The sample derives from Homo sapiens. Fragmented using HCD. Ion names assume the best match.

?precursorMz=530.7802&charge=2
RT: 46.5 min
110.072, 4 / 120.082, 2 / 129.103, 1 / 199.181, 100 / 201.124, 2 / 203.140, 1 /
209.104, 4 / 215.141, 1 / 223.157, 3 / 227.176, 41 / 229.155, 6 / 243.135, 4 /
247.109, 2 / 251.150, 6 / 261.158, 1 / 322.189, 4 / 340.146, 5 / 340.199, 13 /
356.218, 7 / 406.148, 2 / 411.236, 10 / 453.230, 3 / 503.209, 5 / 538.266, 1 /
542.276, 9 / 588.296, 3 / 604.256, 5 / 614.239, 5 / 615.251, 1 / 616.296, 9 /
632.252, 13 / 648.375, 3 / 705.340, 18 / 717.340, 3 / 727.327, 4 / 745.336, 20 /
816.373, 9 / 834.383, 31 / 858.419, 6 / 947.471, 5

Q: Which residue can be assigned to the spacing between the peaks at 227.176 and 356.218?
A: Difference 129.042, in line with glutamate (E) (residue mass 129.043).

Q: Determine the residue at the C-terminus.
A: It is alanine (A).

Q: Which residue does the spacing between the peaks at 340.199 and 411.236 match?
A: Subtraction gives 71.037, which matches the residue mass of alanine (A) (71.037).

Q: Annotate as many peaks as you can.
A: {"y2 +IA": 203.140, "y3 +H": 340.199, "y4 +A": 411.236, "y5 +M": 542.276, "y6 +Y": 705.340, "y7 +E": 834.383, "y8 +L": 947.471, "b2 +LL": 227.176, "b3 +E": 356.218, "b7": 858.419, "y3-H2O": 322.189, "y7-H2O": 816.373, "a2": 199.181, "internal AH": 209.104, "internal LE-CO": 215.141, "internal HI-CO": 223.157, "internal LE": 243.135, "internal HI": 251.150, "internal MAH": 340.146, "internal MAHI": 453.230, "internal YMAH": 503.209, "Imm-H": 110.072}

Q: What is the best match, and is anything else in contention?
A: LLEYMAHIA
Confidence: 99%

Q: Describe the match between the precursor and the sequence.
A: We calculate m/z 530.7784, so the error is +3.3 ppm.

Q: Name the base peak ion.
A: The signal at m/z 199.181 corresponds to a2, namely the first 2 residues (LL), charge 1+, minus CO.

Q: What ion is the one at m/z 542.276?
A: m/z 542.276 = y5; the last 5 residues (MAHIA), charge 1+.

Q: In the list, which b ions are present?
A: b2, b3 and b7.